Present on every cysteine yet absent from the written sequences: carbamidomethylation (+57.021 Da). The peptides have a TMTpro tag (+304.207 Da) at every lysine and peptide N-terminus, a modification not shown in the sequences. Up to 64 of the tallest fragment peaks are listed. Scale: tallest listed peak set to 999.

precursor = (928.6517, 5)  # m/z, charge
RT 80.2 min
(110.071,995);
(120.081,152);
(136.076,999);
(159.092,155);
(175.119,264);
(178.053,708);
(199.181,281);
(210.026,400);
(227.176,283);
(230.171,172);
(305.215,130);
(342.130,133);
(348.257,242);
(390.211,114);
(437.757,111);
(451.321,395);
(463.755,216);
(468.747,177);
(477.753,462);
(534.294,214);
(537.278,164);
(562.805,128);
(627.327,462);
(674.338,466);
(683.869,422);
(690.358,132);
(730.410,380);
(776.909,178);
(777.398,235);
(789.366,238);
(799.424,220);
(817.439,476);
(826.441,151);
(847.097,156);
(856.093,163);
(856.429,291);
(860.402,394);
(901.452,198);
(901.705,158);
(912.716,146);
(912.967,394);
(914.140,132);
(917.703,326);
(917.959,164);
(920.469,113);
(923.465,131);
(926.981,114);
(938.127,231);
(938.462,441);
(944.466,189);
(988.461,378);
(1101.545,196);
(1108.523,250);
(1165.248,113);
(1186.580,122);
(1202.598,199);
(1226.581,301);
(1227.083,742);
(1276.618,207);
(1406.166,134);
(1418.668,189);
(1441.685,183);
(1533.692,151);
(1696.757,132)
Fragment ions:
- y1 +R, 175.119
- y3 +NT, 390.211
- y4 +F, 537.278
- y5 +H, 674.338
- y6 +D, 789.366
- y7 +A, 860.402
- y8 +Q, 988.461
- y9 +L, 1101.545
- y10 +T, 1202.598
- y12 +SE, 1418.668
- y13 +D, 1533.692
- y14 +Y, 1696.757
- b5, 730.410
- b6 +S, 817.439
- b7^2 +H, 477.753
- b8^2 +L, 534.294
- b9^2 +G, 562.805
- b10^2 +E, 627.327
- b11^2 +I, 683.869
- b12^2 +W, 776.909
- b13^2 +V, 826.441
- b15^2 +NS, 926.981
- b22^3, 856.093
- b6-H2O, 799.424
- b7-H2O^2, 468.747
- H immonium, 110.071
- F immonium, 120.081
- Y immonium, 136.076
- W immonium, 159.092
- cleaved tag, 305.215
- b22^3+i, 856.429
Matches:
#1 GPVGDSHLGEIWVNSPHTASGYYTIYDSETLQADHFNTR 0.99
PTMs: only the fixed ones | Elemental formula: C200[13C]7H301N53[15N]2O67 | Precursor error: +4.5 ppm | Bonds covered: 23 of 38 | Neutral mass: 4638.222 Da | Order not fixed by the main ion series: G1-D5, N14-S15, P16-Y22, Y23-I25, S28-E29, N37-T38

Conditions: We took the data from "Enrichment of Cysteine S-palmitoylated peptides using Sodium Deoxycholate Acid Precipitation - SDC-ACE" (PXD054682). Species in the dataset: Acyrthosiphon pisum and Mus musculus. Sample conditions: material: tissue membrane protein fraction (pooled TMT mix of six tissues); tmt channels: kidney, heart, brain, liver, brown adipose tissue, white adipose tissue (2 replicates each), tissue mixture; extract: SDC-ACE enriched de-palmitoylated peptides; method: TMTpro labelling, high pH RP fractionation, Orbitrap Exploris 480, HCD; fraction: high pH fraction 05. For digestion, trypsin was used. MS/MS fragmentation: HCD.